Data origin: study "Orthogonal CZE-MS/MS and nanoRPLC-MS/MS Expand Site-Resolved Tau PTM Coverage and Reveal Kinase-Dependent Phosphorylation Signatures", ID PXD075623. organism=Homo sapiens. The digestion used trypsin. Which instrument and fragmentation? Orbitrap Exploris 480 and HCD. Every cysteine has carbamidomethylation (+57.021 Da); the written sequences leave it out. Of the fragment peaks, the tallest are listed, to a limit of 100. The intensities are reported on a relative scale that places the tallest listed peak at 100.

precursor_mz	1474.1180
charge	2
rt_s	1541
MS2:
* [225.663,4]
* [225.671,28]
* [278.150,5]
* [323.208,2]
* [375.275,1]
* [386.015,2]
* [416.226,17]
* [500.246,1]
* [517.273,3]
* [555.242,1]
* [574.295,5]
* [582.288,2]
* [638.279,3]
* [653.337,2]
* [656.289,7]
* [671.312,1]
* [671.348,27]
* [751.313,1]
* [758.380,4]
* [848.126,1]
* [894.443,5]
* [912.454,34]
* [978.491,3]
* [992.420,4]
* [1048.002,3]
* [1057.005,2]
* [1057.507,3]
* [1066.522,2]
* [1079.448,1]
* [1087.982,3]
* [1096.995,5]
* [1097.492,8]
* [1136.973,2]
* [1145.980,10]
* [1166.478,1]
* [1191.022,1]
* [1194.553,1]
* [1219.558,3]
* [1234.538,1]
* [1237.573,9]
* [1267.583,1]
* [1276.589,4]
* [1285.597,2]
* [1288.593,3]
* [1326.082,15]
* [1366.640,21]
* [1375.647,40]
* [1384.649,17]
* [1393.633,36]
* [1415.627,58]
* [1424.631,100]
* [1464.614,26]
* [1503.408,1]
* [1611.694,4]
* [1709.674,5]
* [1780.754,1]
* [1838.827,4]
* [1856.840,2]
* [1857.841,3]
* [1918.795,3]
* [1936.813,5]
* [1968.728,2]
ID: TPPSSGEPPKSGDRS(ph)GYSS(ph)PGSPGTPGSR via the M+1 peak
Est. probability: 0.75
Could also be: TPPSSGEPPKSGDRS(ph)GYSSPGS(ph)PGTPGSR via the M+1 peak (confidence 0.10)
The site of the modification is ambiguous.
Protein match: Microtubule-associated protein tau (MAPT, P10636); Protein positions: 498-526; Taxon: Homo sapiens; Measured neutral mass: 2946.221 Da (M+1 peak)
Fragment ions (first sequence):
278.150 → b3-H2O
323.208 → internal PPK
416.226 → y4
500.246 → y5-NH3
517.273 → y5
555.242 → internal PPSSGE
574.295 → y6
582.288 → internal PPKSGD
638.279 → b7-H2O
653.337 → y7-H2O
656.289 → b7
671.348 → y7
758.380 → y8
894.443 → y10-H2O
912.454 → y10
978.491 → b10
1079.448 → y11
1096.995 → y22-H3PO4(2+)
1097.492 → y22-H3PO4(2+)+i
1136.973 → y22-H2O(2+)
1145.980 → y22(2+)
1166.478 → y12
1219.558 → b13-H2O
1237.573 → b13
1288.593 → y14-H3PO4
1424.631 → prec-H3PO4(2+)
1464.614 → prec-H2O(2+)
1611.694 → y16-H3PO4
1709.674 → y16
1780.754 → b17
1936.813 → b19-H3PO4